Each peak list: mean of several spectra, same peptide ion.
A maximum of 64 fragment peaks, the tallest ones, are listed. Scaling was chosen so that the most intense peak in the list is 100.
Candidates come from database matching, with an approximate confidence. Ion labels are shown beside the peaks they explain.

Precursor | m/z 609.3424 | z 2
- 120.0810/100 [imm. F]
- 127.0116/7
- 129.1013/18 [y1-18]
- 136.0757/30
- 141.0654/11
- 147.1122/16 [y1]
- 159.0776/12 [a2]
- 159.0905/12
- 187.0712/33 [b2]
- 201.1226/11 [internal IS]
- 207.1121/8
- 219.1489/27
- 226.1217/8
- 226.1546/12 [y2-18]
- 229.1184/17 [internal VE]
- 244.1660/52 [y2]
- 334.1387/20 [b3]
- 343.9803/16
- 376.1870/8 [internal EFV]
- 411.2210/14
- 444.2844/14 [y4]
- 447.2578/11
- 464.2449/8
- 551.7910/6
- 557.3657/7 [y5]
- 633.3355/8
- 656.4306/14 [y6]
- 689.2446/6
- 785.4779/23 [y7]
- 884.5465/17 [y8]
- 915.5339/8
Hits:
1. GEFVEVISLPK (confidence 0.99)
Calculated mass: 1216.6703 Da; Share of listed intensity explained: 67%; Bonds covered: 8 of 10; Protein's organism: Homo sapiens; Stretches of unproven order: G1-E2, S8-L9

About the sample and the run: The sample is from Homo sapiens. Ion dissociation was performed by HCD.